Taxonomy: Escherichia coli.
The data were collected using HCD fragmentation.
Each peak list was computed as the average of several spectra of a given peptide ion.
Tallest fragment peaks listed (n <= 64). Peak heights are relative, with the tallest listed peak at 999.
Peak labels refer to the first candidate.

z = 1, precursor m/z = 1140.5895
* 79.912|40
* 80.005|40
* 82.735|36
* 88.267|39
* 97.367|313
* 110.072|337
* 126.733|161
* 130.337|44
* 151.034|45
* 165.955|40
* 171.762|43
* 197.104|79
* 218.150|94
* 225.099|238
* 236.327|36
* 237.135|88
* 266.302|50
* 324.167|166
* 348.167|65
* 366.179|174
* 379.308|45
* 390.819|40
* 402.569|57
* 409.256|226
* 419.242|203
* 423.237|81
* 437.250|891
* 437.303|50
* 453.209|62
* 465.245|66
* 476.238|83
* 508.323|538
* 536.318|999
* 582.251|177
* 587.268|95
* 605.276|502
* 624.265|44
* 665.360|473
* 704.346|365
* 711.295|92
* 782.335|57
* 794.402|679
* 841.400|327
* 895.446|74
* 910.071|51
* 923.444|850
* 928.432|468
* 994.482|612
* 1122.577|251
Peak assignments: 218.150 = y(2), 476.238 = y(4), 605.276 = y(5), 704.346 = y(6), 841.400 = y(7), 928.432 = y(8), 437.250 = b(4), 536.318 = b(5), 665.360 = b(6), 794.402 = b(7), 923.444 = b(8), 994.482 = b(9), 587.268 = y(5)-H2O, 409.256 = a(4), 508.323 = a(5), 895.446 = a(8), 1122.577 = precursor-H2O, 197.104 = internal-SH-CO, 225.099 = internal-SH, 237.135 = internal-HV, 324.167 = internal-SHV, 348.167 = internal-HVE-H2O, 366.179 = internal-HVE, 453.209 = internal-SHVE, 110.072 = H immonium
Possible peptides:
1) VISHVEEEAK (99%)
Molecular formula: C49H81N13O18
Calculated mass: 1139.5823 Da
Matched intensity: 83%
Cleavages seen: 8 of 9
Source protein: Universal stress protein F (uspF, P37903)
Protein positions: 20-29
Taxon: Escherichia coli
Residues the ladder does not order: V1-I2